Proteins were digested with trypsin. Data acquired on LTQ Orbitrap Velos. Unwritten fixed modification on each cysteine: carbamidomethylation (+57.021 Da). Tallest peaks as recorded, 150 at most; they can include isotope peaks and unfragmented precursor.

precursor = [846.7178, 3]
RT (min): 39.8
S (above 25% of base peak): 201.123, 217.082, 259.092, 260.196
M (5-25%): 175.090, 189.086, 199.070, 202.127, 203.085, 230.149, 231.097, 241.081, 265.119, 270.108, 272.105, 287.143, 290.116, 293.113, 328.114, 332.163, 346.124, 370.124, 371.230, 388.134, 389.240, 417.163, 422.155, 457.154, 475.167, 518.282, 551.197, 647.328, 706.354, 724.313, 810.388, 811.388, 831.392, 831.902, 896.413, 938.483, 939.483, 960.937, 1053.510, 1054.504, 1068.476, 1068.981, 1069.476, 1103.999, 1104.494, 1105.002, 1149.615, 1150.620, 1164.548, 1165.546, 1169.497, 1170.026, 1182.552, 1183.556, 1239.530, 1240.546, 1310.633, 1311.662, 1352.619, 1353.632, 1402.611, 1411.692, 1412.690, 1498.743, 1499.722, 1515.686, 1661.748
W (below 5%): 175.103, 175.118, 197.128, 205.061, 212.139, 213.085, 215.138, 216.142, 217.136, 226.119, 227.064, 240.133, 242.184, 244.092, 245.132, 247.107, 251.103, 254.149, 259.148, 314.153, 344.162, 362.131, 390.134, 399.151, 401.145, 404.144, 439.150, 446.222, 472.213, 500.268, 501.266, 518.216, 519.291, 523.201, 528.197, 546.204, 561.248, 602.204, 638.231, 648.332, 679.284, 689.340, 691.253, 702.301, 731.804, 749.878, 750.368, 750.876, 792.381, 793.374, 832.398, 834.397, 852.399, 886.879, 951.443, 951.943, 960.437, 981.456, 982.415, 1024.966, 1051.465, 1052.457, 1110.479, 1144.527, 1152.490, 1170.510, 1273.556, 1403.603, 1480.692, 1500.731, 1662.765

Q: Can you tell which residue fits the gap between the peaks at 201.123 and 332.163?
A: The step is 131.040; methionine (M) has residue mass 131.040 and matches it.

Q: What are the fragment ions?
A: y2 (260.196); y3 (389.240); y4 (518.282); y5 (647.328); y6 (810.388); y7 (938.483); y8 (1053.510); y9 (1182.552); y10 (1310.633); y11 (1411.692); y11++ (706.354); y12 (1498.743); y12++ (749.878); y13++ (831.392); y15++ (960.437); y16++ (1024.966); y17++ (1068.476); y18++ (1103.999); b2 (201.123); b3 (332.163); y2-H2O (242.184); y3-H2O (371.230); y4-H2O (500.268); y6-H2O (792.381); y6-NH3 (793.374); y9-H2O (1164.548); y15-H2O++ (951.443); b3-H2O (314.153); internal MA-CO (175.090); internal ST (189.086); internal SE-H2O (199.070); internal MA (203.085); internal TK-H2O (212.139); internal SE (217.082); internal LM-CO (217.136); internal TK (230.149); internal EE-CO (231.097); internal EE-H2O (241.081); internal LM (245.132); internal YS (251.103); internal EE (259.092); internal EY-CO (265.119); internal MAS-H2O (272.105); internal MAS (290.116); internal EY (293.113); internal SEE-H2O (328.114); internal SEE (346.124); internal EEE-H2O (370.124); internal EEE (388.134); internal EEY-H2O (404.144); internal ASEE (417.163); internal EEY (422.155); internal STKE (446.222); internal SEEE (475.167); internal KEDK (501.266); internal EEEY (551.197); b2 13C (202.127); y5 13C (648.332); y6 13C (811.388); y7 13C (939.483); y15-H2O++ 13C (951.943); y8 13C (1054.504); y17++ 13C (1068.981); y17++ 13C2 (1069.476); y18++ 13C (1104.494); y18++ 13C2 (1105.002); y9-H2O 13C (1165.546); y9 13C (1183.556); y11 13C (1412.690)

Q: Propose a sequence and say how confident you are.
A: SLMASEEEYSTKEDKYEEEIK (99%)

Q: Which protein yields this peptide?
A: Isoform 2 of Tropomyosin beta chain (TPM2, P07951-2), residues 206 to 226; it is shared, with other genes numbering 1.

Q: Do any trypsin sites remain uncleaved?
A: The enzyme failed to cut after K12 and K15, giving a count of 2.

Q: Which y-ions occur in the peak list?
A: y2, y3, y4, y5, y6, y7, y8, y9, y10, y11, y12, y13, y15, y16, y17 and y18.

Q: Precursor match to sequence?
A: A theoretical m/z of 846.7195 puts the error at -2.0 ppm.